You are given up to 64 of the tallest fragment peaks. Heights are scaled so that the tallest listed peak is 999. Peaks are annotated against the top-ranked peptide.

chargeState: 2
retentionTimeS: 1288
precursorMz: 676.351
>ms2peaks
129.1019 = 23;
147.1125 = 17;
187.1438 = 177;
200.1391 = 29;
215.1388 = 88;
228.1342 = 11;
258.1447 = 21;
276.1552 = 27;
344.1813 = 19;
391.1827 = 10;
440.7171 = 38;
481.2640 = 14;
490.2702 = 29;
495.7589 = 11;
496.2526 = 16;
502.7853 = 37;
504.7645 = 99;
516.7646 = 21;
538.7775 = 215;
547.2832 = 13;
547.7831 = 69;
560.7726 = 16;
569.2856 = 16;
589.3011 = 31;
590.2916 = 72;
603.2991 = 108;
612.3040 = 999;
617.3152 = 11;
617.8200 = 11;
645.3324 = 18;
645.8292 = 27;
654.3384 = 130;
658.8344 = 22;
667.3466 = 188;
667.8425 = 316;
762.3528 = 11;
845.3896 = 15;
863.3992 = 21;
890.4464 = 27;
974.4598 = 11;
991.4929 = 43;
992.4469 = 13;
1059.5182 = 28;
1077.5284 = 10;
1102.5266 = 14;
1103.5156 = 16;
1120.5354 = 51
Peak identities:
ion	m/z
y1	147.1125
y2	276.1552
y3	391.1827
y4	547.2832
y8²⁺	504.7645
y9²⁺	569.2856
b2	215.1388
b3	344.1813
b8²⁺	481.2640
b9²⁺	538.7775
b10²⁺	603.2991
y1-H2O	129.1019
y2-H2O	258.1447
y7-NH3	890.4464
y8-NH3	991.4929
y8-H2O²⁺	495.7589
y8-NH3²⁺	496.2526
y9-NH3	1120.5354
y9-NH3²⁺	560.7726
y10-NH3²⁺	617.3152
b9-NH3	1059.5182
a2	187.1438
p-H2O²⁺	667.3466
p-NH3²⁺	667.8425
y10-NH3²⁺ M+1	617.8200
What it could be:
1. TLETGFRRDEK (prob. 99%)
Matched intensity: 49%; Bond coverage: 6 of 10; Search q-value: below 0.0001; Protein: Small ribosomal subunit protein bS6 (rpsF, A0A0H5BL28); Position in protein: 74-84; Order not fixed by the main ion series: T1-L2, T4-R7

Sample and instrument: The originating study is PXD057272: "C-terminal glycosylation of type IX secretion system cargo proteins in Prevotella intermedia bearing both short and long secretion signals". The sample derives from Prevotella intermedia ATCC 25611 = DSM 20706. The proteins had been digested by trypsin. Tandem mass spectra were obtained on Orbitrap Fusion Lumos.